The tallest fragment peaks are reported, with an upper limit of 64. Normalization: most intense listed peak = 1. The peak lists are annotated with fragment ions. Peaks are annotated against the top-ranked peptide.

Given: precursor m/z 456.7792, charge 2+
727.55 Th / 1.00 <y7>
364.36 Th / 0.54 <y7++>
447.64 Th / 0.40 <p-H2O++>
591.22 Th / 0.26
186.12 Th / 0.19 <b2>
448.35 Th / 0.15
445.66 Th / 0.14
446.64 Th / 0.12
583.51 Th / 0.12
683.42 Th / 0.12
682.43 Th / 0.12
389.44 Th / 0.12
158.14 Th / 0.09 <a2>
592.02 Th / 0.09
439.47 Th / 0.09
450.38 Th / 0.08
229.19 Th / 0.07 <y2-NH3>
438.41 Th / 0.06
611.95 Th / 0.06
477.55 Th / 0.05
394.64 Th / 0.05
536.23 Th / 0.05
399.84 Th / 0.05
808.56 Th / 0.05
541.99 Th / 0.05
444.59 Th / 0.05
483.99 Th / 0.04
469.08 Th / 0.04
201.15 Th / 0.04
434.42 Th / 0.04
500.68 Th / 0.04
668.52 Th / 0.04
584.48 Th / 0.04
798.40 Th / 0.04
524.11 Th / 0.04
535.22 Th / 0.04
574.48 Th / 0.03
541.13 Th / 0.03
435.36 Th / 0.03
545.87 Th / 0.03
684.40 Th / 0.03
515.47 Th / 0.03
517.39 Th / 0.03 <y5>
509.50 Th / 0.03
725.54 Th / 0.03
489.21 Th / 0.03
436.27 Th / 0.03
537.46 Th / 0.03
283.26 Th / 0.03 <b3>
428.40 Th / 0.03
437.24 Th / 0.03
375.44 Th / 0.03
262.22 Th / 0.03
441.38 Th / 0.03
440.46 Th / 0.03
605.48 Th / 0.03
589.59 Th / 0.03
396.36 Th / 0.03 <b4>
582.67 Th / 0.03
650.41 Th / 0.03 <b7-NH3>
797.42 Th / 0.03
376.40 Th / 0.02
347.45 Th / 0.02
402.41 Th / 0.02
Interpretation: NAPLGITVK (fairly high, 85%); another sequence or form (very low, 15%)
Calculated monoisotopic mass: 911.5440 Da
Mass error: -0.2 ppm
Share of listed intensity explained: 45%
Neutral mass: 911.544 Da

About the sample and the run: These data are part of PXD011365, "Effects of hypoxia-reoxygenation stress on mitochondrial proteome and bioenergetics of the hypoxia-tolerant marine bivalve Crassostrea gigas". The sample was taken from Magallana gigas. Conditions of this sample: material: gill mitochondria; extract: phosphoprotein-enriched mitochondrial proteins. For digestion, trypsin was used. Fragment masses are of low resolution, good to about 0.5 m/z.